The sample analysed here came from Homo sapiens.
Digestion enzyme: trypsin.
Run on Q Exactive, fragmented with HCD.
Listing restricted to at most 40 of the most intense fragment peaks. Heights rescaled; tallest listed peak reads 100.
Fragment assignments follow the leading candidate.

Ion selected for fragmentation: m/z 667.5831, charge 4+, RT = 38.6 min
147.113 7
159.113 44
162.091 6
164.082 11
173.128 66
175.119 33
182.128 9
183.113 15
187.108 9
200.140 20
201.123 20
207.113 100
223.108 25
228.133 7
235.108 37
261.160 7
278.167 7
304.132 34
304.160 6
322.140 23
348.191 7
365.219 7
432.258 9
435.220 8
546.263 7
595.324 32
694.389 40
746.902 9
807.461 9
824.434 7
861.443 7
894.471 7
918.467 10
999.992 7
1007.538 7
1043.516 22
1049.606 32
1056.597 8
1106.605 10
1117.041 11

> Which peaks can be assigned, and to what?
{"175.119": "y1", "304.160": "y2", "432.258": "y3", "595.324": "y4", "694.389": "y5", "807.461": "y6", "1049.606": "y8", "746.902": "y12 2+", "861.443": "y14 2+", "918.467": "y15 2+", "999.992": "y16 2+", "1043.516": "y17 2+", "1117.041": "y18 2+", "235.108": "b2", "322.140": "b3", "435.220": "b4", "304.132": "b3-H2O", "207.113": "a2", "173.128": "int SL-CO", "183.113": "int SL-H2O", "201.123": "int SL", "261.160": "int LF", "348.191": "int SLF"}

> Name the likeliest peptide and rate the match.
- AYSLFSYNTQGRDN(+0.98)ELLVYKER, probability 0.90

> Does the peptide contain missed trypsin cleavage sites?
Total missed: 2 (after R12 and K20).

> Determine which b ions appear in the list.
b2, b3 and b4.

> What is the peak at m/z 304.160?
m/z 304.160 is labelled y2, which refers to the last 2 residues (ER), charge 1+.

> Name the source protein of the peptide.
Serum amyloid P-component (APCS, P02743), residues 65 to 86.